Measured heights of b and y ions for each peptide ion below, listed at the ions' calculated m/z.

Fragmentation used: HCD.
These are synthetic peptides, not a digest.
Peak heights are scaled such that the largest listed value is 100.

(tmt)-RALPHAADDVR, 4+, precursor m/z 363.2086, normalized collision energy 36
175.119 31 y1
193.639 16 b1++
229.158 15 b2++
268.840 15 b5+++
274.187 100 y2
285.700 33 b3++
292.519 2 b6+++
334.226 59 b4++
354.540 2 b8+++
386.271 5 b1
389.214 10 y3
402.756 39 b5++
438.274 3 b6++
457.308 3 b2
504.241 13 y4
531.306 2 b8++
570.393 9 b3
575.278 19 y5
646.315 9 y6
667.445 6 b4

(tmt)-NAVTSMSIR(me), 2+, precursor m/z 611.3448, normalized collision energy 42
189.135 100 y1
302.219 7 y2
344.213 43 b1
389.251 3 y3
415.250 31 b2
514.319 22 b3
607.323 5 y5
615.366 13 b4
702.398 22 b5
708.371 8 y6
807.439 5 y7
833.439 9 b6
878.476 7 y8
920.471 12 b7

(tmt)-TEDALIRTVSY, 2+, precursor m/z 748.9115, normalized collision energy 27
182.081 6 y1
269.113 11 y2
331.218 7 b1
460.260 12 b2
514.801 20 b7++
565.324 11 b8++
575.287 96 b3
614.859 19 b9++
625.330 6 y5
646.325 8 b4
658.375 35 b10++
738.414 7 y6
759.409 28 b5
851.499 6 y7
872.493 16 b6
922.536 100 y8
1037.563 16 y9
1166.605 17 y10

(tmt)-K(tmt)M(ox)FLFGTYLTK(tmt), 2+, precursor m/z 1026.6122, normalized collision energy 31
376.276 4 y1
477.323 3 y2
587.428 3 b1
590.407 2 y3
753.471 1 y4
911.540 2 y6
994.616 100 b4
1058.608 2 y7

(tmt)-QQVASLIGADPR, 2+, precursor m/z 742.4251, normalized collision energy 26
175.119 2 y1
272.172 100 y2
358.229 2 b1
486.287 2 b2
585.356 3 b3
656.393 3 b4
743.425 2 b5
856.509 4 b6
899.495 1 y9
969.593 6 b7
1026.615 1 b8
1097.652 1 b9
1126.621 1 y11
1212.679 64 b10

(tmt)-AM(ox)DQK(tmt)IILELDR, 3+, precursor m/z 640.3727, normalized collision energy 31
175.119 76 y1
290.146 1 y2
301.207 6 b1
403.230 19 y3
448.243 1 b2
524.797 9 b5++
532.273 3 y4
563.270 28 b3
581.339 13 b6++
614.895 4 y8++
637.881 15 b7++
645.357 5 y5
678.924 100 y9++
694.423 10 b8++
736.438 8 y10++
758.441 9 y6
758.944 23 b9++
809.955 3 y11++
815.486 5 b10++
871.525 4 y7
873.000 47 b11++

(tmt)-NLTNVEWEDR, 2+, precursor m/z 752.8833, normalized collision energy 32
175.119 100 y1
290.146 55 y2
344.213 48 b1
419.188 5 y3
457.297 30 b2
558.345 21 b3
605.268 49 y4
672.388 42 b4
734.310 10 y5
771.456 38 b5
833.379 9 y6
900.499 83 b6
947.422 15 y7
1048.469 30 y8
1086.578 17 b7
1161.553 26 y9
1215.621 23 b8
1330.648 41 b9

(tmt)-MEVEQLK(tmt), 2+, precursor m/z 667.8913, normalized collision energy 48
361.211 51 b1
376.276 40 y1
489.360 15 y2
490.253 100 b2
589.322 26 b3
617.418 8 y3
718.364 26 b4
746.461 4 y4
845.529 3 y5
846.423 10 b5
959.507 1 b6
974.572 1 y6

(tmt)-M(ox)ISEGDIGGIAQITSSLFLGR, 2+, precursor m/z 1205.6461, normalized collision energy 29
232.140 33 y2
377.206 67 b1
490.290 33 b2
492.293 33 y4
706.364 33 b4
878.413 100 b6
991.497 33 b7
1192.668 67 y11
1419.795 67 y14
1532.880 100 y15

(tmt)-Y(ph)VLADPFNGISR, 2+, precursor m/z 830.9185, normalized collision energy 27
175.119 4 y1
262.151 2 y2
432.257 4 y4
473.200 6 b1
546.299 1 y5
572.268 4 b2
685.352 5 b3
756.389 6 b4
790.421 100 y7
871.416 97 b5
905.448 3 y8
976.485 2 y9
1188.637 1 y11

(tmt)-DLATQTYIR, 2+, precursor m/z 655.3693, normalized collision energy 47
175.119 97 y1
288.203 12 y2
345.197 100 b1
451.266 10 y3
458.281 58 b2
529.318 87 b3
552.314 8 y4
630.366 43 b4
680.373 6 y5
758.425 31 b5
781.420 6 y6
852.457 9 y7
859.472 14 b6
965.541 29 y8